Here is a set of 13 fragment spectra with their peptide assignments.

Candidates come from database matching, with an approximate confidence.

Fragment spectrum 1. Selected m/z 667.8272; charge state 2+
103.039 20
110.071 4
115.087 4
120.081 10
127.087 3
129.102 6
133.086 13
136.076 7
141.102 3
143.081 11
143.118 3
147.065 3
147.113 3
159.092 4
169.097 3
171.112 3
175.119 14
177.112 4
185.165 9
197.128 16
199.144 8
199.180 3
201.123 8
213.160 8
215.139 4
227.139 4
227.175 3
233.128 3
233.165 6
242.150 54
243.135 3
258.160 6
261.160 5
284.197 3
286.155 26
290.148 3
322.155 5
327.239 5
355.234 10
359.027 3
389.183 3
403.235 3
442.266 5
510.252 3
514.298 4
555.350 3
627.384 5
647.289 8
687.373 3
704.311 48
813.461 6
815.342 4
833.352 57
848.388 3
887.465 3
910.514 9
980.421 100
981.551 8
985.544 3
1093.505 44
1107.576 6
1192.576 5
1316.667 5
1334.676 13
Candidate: AAVLFEGGNWDR
ID confidence: 99%
Explained peaks:
| m/z | ion |
|---|---|
| 175.12 | y1 +R |
| 290.15 | y2 +D |
| 647.29 | y5 +GNW |
| 704.31 | y6 +G |
| 833.35 | y7 +E |
| 980.42 | y8 +F |
| 1093.51 | y9 +L |
| 1192.58 | y10 +V |
| 143.08 | b2 +AA |
| 242.15 | b3 +V |
| 355.23 | b4 +L |
| 815.34 | y7-H2O |
| 115.09 | a2 |
| 327.24 | a4 |
| 143.12 | int AV-CO |
| 171.11 | int AV |
| 185.17 | int VL-CO |
| 213.16 | int VL |
| 233.17 | int LF-CO |
| 261.16 | int LF |
| 284.20 | int AVL |
| 120.08 | imm F |
| 159.09 | imm W |

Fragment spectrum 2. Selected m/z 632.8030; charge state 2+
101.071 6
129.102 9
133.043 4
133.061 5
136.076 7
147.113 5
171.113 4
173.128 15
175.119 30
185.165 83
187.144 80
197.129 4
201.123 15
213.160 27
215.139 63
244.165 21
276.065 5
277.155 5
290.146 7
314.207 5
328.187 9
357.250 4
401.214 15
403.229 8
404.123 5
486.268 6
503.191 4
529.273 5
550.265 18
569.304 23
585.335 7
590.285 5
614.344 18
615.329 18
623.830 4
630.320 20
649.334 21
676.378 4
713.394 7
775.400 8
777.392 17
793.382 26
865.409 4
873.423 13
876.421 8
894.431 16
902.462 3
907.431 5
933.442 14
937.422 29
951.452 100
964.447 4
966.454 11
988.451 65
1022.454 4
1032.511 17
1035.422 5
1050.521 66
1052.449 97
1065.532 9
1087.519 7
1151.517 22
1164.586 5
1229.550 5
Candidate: IVDC(cam)QVM(ox)LDR
ID confidence: 99%
Explained peaks:
| m/z | ion |
|---|---|
| 175.12 | y1 +R |
| 290.15 | y2 +D |
| 403.23 | y3 +L |
| 550.27 | y4 +M(ox) |
| 649.33 | y5 +V |
| 777.39 | y6 +Q |
| 937.42 | y7 +C(cam) |
| 1052.45 | y8 +D |
| 1151.52 | y9 +V |
| 213.16 | b2 +IV |
| 328.19 | b3 +D |
| 486.27 | y4-CH4SO |
| 585.34 | y5-CH4SO |
| 713.39 | y6-CH4SO |
| 873.42 | y7-CH4SO |
| 988.45 | y8-CH4SO |
| 1035.42 | y8-NH3 |
| 1087.52 | y9-CH4SO |
| 185.17 | a2 |
| 404.12 | int DC(cam)Q |
| 503.19 | int VDC(cam)Q |
| 101.07 | imm Q |
| 133.04 | imm C(cam) |

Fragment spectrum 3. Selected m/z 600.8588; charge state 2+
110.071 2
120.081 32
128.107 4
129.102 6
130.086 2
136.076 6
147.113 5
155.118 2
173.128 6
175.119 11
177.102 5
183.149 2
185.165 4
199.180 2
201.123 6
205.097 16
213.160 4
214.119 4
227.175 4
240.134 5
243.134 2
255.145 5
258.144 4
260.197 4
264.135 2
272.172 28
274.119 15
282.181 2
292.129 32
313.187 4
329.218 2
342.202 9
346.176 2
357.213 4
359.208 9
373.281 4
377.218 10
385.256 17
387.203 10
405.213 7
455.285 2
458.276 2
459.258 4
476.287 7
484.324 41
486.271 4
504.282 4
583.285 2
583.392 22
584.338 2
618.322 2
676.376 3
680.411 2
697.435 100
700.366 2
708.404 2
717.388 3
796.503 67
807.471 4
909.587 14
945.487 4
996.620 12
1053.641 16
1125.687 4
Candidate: FGSLVNVVIPR
ID confidence: 90%
Explained peaks:
| m/z | ion |
|---|---|
| 175.12 | y1 +R |
| 272.17 | y2 +P |
| 385.26 | y3 +I |
| 484.32 | y4 +V |
| 583.39 | y5 +V |
| 697.44 | y6 +N |
| 796.50 | y7 +V |
| 909.59 | y8 +L |
| 996.62 | y9 +S |
| 1053.64 | y10 +G |
| 205.10 | b2 +FG |
| 292.13 | b3 +S |
| 405.21 | b4 +L |
| 504.28 | b5 +V |
| 618.32 | b6 +N |
| 717.39 | b7 +V |
| 255.15 | y2-NH3 |
| 680.41 | y6-NH3 |
| 274.12 | b3-H2O |
| 387.20 | b4-H2O |
| 486.27 | b5-H2O |
| 700.37 | b7-NH3 |
| 177.10 | a2 |
| 264.14 | a3 |
| 377.22 | a4 |
| 476.29 | a5 |
| 173.13 | int SL-CO |
| 185.17 | int LV-CO |
| 201.12 | int SL |
| 213.16 | int LV |
| 214.12 | int VN |
| 240.13 | int GSL-H2O |
| 258.14 | int GSL |
| 313.19 | int VNV |
| 357.21 | int GSLV |
| 120.08 | imm F |

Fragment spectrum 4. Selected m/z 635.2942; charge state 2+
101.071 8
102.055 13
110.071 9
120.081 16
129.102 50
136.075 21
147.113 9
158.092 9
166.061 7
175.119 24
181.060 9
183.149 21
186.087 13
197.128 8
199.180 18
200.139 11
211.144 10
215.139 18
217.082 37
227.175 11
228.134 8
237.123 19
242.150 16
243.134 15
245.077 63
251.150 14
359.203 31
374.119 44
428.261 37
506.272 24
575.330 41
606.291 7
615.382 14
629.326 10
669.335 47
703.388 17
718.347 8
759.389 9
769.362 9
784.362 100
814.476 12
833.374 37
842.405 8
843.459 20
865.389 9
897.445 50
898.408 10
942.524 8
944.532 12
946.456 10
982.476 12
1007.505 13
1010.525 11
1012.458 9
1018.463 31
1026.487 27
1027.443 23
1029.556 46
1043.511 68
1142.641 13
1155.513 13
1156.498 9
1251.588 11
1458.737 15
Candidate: LEEENADFFR
ID confidence: 90%
Explained peaks:
| m/z | ion |
|---|---|
| 175.12 | y1 +R |
| 769.36 | y6 |
| 898.41 | y7 +E |
| 1027.44 | y8 +E |
| 1156.50 | y9 +E |
| 243.13 | b2 +LE |
| 158.09 | y1-NH3 |
| 215.14 | a2 |
| 102.06 | imm E |
| 120.08 | imm F |

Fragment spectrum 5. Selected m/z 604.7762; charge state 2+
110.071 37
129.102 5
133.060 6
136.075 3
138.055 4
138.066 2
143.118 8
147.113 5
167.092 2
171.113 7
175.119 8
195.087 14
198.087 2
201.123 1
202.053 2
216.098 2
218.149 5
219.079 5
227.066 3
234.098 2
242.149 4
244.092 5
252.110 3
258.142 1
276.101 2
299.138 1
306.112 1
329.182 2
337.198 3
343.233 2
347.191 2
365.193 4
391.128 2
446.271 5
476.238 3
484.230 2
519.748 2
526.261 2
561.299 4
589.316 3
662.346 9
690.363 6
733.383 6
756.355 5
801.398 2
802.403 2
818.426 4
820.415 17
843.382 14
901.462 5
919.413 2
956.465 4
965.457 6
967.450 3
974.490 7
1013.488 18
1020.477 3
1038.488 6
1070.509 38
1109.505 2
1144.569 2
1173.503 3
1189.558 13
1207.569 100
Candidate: DQM(ox)QTLEEAK
ID confidence: 90%
Explained peaks:
| m/z | ion |
|---|---|
| 147.11 | y1 +K |
| 218.15 | y2 +A |
| 347.19 | y3 +E |
| 476.24 | y4 +E |
| 589.32 | y5 +L |
| 690.36 | y6 +T |
| 818.43 | y7 +Q |
| 965.46 | y8 +M(ox) |
| 244.09 | b2 +DQ |
| 391.13 | b3 +M(ox) |
| 129.10 | y1-H2O |
| 201.12 | y2-NH3 |
| 329.18 | y3-H2O |
| 801.40 | y7-NH3 |
| 901.46 | y8-CH4SO |
| 227.07 | b2-NH3 |
| 216.10 | a2 |

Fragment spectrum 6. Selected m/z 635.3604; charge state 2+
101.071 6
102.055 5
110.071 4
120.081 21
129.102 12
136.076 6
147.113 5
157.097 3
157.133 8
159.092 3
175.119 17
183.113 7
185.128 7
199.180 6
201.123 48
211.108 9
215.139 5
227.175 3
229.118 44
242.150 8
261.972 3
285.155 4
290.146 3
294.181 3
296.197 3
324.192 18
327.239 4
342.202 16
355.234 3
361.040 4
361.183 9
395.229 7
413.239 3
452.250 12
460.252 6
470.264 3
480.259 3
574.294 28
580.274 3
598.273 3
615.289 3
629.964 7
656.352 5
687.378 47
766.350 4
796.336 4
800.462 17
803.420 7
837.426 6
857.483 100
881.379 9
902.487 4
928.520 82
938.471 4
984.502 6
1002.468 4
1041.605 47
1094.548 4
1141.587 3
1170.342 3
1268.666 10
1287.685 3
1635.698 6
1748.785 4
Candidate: EVLAGLLNVADR
ID confidence: 99%
Explained peaks:
| m/z | ion |
|---|---|
| 175.12 | y1 +R |
| 290.15 | y2 +D |
| 361.18 | y3 +A |
| 460.25 | y4 +V |
| 574.29 | y5 +N |
| 687.38 | y6 +L |
| 800.46 | y7 +L |
| 857.48 | y8 +G |
| 928.52 | y9 +A |
| 1041.61 | y10 +L |
| 229.12 | b2 +EV |
| 342.20 | b3 +L |
| 413.24 | b4 +A |
| 470.26 | b5 +G |
| 211.11 | b2-H2O |
| 324.19 | b3-H2O |
| 395.23 | b4-H2O |
| 452.25 | b5-H2O |
| 102.06 | a1 |
| 201.12 | a2 |
| 157.13 | int LA-CO |
| 185.13 | int LA |
| 199.18 | int LL-CO |
| 227.18 | int LL |
| 242.15 | int LAG |
| 285.16 | int NVA |
| 355.23 | int LAGL |

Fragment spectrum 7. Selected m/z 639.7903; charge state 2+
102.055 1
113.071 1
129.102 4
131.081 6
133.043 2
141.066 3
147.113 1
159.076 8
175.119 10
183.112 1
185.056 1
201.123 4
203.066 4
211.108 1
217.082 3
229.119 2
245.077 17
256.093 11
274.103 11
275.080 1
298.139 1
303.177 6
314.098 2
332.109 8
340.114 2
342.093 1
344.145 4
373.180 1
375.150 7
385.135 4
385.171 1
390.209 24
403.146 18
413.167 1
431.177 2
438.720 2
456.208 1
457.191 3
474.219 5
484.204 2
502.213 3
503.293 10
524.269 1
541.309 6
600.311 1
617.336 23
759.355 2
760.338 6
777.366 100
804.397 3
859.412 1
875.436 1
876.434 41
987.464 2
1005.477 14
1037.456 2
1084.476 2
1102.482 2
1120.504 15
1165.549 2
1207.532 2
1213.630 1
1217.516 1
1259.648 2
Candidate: ASDEVC(cam)NLSQR
ID confidence: 99%
Explained peaks:
| m/z | ion |
|---|---|
| 175.12 | y1 +R |
| 303.18 | y2 +Q |
| 390.21 | y3 +S |
| 503.29 | y4 +L |
| 617.34 | y5 +N |
| 777.37 | y6 +C(cam) |
| 876.43 | y7 +V |
| 438.72 | y7^2+ |
| 1005.48 | y8 +E |
| 1120.50 | y9 +D |
| 1207.53 | y10 +S |
| 159.08 | b2 +AS |
| 274.10 | b3 +D |
| 403.15 | b4 +E |
| 502.21 | b5 +V |
| 373.18 | y3-NH3 |
| 600.31 | y5-NH3 |
| 759.36 | y6-H2O |
| 760.34 | y6-NH3 |
| 859.41 | y7-NH3 |
| 987.46 | y8-H2O |
| 141.07 | b2-H2O |
| 256.09 | b3-H2O |
| 385.14 | b4-H2O |
| 484.20 | b5-H2O |
| 131.08 | a2 |
| 375.15 | a4 |
| 474.22 | a5 |
| 183.11 | int LS-H2O |
| 185.06 | int SD-H2O |
| 201.12 | int LS |
| 203.07 | int SD |
| 211.11 | int EV-H2O |
| 217.08 | int DE-CO |
| 229.12 | int EV |
| 245.08 | int DE |
| 275.08 | int C(cam)N |
| 314.10 | int SDE-H2O |
| 332.11 | int SDE |
| 344.15 | int DEV |
| 431.18 | int SDEV |
| 102.06 | imm E |
| 133.04 | imm C(cam) |

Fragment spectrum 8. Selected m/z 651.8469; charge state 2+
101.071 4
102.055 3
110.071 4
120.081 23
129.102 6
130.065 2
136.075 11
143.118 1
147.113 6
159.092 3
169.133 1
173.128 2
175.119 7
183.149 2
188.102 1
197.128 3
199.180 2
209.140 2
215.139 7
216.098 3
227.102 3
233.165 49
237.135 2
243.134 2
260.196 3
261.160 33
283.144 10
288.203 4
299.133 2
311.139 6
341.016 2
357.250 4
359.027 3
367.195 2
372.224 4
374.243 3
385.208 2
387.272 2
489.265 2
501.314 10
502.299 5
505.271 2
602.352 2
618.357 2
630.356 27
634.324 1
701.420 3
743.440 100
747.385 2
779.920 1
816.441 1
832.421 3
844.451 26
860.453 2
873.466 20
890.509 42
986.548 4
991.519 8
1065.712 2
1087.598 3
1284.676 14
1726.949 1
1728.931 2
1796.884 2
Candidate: QSTIGDVLNDLK
ID confidence: 90%
Explained peaks:
| m/z | ion |
|---|---|
| 147.11 | y1 +K |
| 260.20 | y2 +L |
| 489.27 | y4 +ND |
| 602.35 | y5 +L |
| 701.42 | y6 +V |
| 816.44 | y7 +D |
| 873.47 | y8 +G |
| 986.55 | y9 +I |
| 1087.60 | y10 +T |
| 216.10 | b2 +QS |
| 129.10 | y1-H2O |
| 299.13 | b3-H2O |
| 101.07 | a1 |
| 188.10 | a2 |

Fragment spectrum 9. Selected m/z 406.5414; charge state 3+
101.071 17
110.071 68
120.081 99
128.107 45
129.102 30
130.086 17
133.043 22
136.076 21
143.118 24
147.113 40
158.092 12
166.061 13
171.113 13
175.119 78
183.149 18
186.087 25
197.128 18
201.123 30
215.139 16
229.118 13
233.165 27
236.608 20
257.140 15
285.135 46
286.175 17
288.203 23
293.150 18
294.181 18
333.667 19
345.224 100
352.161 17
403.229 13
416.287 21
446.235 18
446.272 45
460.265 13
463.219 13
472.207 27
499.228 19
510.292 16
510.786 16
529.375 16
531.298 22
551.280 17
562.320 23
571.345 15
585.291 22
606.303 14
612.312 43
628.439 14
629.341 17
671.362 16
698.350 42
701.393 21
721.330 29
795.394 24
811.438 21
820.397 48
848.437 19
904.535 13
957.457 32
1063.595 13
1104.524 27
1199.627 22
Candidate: LFHVDC(cam)TGIR
ID confidence: 99%
Explained peaks:
| m/z | ion |
|---|---|
| 175.12 | y1 +R |
| 288.20 | y2 +I |
| 345.22 | y3 +G |
| 446.27 | y4 +T |
| 606.30 | y5 +C(cam) |
| 721.33 | y6 +D |
| 820.40 | y7 +V |
| 957.46 | y8 +H |
| 1104.52 | y9 +F |
| 612.31 | b5 |
| 158.09 | y1-NH3 |
| 352.16 | y6-H2O^2+ |
| 233.17 | a2 |
| 499.23 | int FHVD |
| 110.07 | imm H |
| 120.08 | imm F |
| 133.04 | imm C(cam) |

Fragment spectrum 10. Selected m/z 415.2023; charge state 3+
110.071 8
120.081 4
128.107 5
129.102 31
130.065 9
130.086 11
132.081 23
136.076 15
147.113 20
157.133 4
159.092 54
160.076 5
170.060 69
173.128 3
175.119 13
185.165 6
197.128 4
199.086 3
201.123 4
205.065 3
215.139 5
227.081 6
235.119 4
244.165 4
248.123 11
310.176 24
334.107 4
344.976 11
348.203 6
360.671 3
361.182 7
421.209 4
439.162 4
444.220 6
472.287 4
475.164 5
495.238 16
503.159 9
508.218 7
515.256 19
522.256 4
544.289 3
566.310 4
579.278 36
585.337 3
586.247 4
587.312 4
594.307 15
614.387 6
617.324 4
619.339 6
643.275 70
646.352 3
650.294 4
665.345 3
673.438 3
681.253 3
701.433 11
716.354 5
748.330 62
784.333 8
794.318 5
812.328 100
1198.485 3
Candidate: HPLM(ox)VAAM(ox)ADR
ID confidence: 90%
Explained peaks:
| m/z | ion |
|---|---|
| 175.12 | y1 +R |
| 361.18 | y3 +AD |
| 508.22 | y4 +M(ox) |
| 650.29 | y6 +AA |
| 235.12 | b2 +HP |
| 348.20 | b3 +L |
| 495.24 | b4 +M(ox) |
| 248.12 | b4^2+ |
| 594.31 | b5 +V |
| 665.35 | b6 +A |
| 444.22 | y4-CH4SO |
| 515.26 | y5-CH4SO |
| 566.31 | a5 |
| 110.07 | imm H |

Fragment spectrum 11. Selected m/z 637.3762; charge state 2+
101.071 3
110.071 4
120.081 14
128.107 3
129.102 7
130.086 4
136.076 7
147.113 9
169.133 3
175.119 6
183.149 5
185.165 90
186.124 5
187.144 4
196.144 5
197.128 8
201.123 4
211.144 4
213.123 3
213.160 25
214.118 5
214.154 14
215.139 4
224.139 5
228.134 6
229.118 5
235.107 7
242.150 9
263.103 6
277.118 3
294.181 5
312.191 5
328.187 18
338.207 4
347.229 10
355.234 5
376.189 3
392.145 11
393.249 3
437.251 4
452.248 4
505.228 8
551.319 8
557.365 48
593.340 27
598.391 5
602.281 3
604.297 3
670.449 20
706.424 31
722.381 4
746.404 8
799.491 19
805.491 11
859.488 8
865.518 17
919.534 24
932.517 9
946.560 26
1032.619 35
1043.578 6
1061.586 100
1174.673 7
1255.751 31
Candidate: VIDFELPITVK
ID confidence: 99%
Explained peaks:
| m/z | ion |
|---|---|
| 147.11 | y1 +K |
| 347.23 | y3 +TV |
| 557.37 | y5 +PI |
| 670.45 | y6 +L |
| 799.49 | y7 +E |
| 946.56 | y8 +F |
| 1061.59 | y9 +D |
| 1174.67 | y10 +I |
| 213.16 | b2 +VI |
| 328.19 | b3 +D |
| 604.30 | b5 +FE |
| 129.10 | y1-H2O |
| 130.09 | y1-NH3 |
| 1043.58 | y9-H2O |
| 185.17 | a2 |
| 183.15 | int LP-CO |
| 187.14 | int IT-CO |
| 197.13 | int IT-H2O |
| 201.12 | int TV |
| 211.14 | int LP |
| 215.14 | int IT |
| 229.12 | int ID |
| 235.11 | int DF-CO |
| 263.10 | int DF |
| 277.12 | int FE |
| 294.18 | int PIT-H2O |
| 312.19 | int PIT |
| 376.19 | int IDF |
| 392.15 | int DFE |
| 505.23 | int IDFE |
| 120.08 | imm F |

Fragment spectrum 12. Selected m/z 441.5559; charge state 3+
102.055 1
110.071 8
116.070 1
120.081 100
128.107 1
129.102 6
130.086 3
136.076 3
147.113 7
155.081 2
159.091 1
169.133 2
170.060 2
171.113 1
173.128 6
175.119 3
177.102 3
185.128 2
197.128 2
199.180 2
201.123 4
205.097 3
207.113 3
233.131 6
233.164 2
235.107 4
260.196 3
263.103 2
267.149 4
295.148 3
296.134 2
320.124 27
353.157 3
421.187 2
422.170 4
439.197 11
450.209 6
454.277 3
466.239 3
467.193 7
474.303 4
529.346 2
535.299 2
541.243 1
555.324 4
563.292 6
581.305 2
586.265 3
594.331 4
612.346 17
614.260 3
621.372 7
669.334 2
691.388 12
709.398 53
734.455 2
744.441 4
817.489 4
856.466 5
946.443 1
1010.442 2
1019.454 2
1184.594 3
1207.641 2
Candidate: FGDFFPGTGHIK
ID confidence: 99%
Explained peaks:
| m/z | ion |
|---|---|
| 147.11 | y1 +K |
| 260.20 | y2 +I |
| 454.28 | y4 +GH |
| 555.32 | y5 +T |
| 612.35 | y6 +G |
| 709.40 | y7 +P |
| 856.47 | y8 +F |
| 205.10 | b2 +FG |
| 320.12 | b3 +D |
| 467.19 | b4 +F |
| 614.26 | b5 +F |
| 129.10 | y1-H2O |
| 130.09 | y1-NH3 |
| 594.33 | y6-H2O |
| 691.39 | y7-H2O |
| 177.10 | a2 |
| 439.20 | a4 |
| 586.27 | a5 |
| 155.08 | int PG |
| 235.11 | int DF-CO |
| 263.10 | int DF |
| 296.13 | int TGH |
| 353.16 | int GTGH |
| 450.21 | int PGTGH |
| 563.29 | int PGTGHI |
| 110.07 | imm H |
| 120.08 | imm F |

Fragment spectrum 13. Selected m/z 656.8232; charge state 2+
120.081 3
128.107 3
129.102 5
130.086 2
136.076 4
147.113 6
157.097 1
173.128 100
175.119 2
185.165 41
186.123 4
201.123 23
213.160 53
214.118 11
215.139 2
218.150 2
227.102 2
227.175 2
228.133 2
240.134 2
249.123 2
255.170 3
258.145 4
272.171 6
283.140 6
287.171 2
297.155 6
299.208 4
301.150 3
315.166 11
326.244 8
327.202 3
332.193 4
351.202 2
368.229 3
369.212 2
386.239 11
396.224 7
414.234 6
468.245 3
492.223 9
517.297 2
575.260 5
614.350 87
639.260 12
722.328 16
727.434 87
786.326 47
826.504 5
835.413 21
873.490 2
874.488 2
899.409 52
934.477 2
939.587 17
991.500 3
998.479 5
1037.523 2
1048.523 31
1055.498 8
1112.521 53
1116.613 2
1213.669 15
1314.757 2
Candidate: SIGGVIFM(ox)C(cam)NAK
ID confidence: 99%
Explained peaks:
| m/z | ion |
|---|---|
| 147.11 | y1 +K |
| 218.15 | y2 +A |
| 332.19 | y3 +N |
| 492.22 | y4 +C(cam) |
| 639.26 | y5 +M(ox) |
| 786.33 | y6 +F |
| 899.41 | y7 +I |
| 998.48 | y8 +V |
| 1055.50 | y9 +G |
| 1112.52 | y10 +G |
| 201.12 | b2 +SI |
| 258.15 | b3 +G |
| 315.17 | b4 +G |
| 414.23 | b5 +V |
| 129.10 | y1-H2O |
| 130.09 | y1-NH3 |
| 575.26 | y5-CH4SO |
| 722.33 | y6-CH4SO |
| 835.41 | y7-CH4SO |
| 934.48 | y8-CH4SO |
| 991.50 | y9-CH4SO |
| 1048.52 | y10-CH4SO |
| 240.13 | b3-H2O |
| 297.16 | b4-H2O |
| 396.22 | b5-H2O |
| 173.13 | a2 |
| 287.17 | a4 |
| 386.24 | a5 |
| 157.10 | int GV |
| 185.17 | int VI-CO |
| 213.16 | int VI |
| 214.12 | int GGV |
| 228.13 | int IGG |
| 327.20 | int IGGV |
| 120.08 | imm F |

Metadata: Species sampled: Nicotiana benthamiana. Digestion was done with trypsin. Peaks come from MaxQuant's processed lists, in which most multiply charged fragments are given as 1+.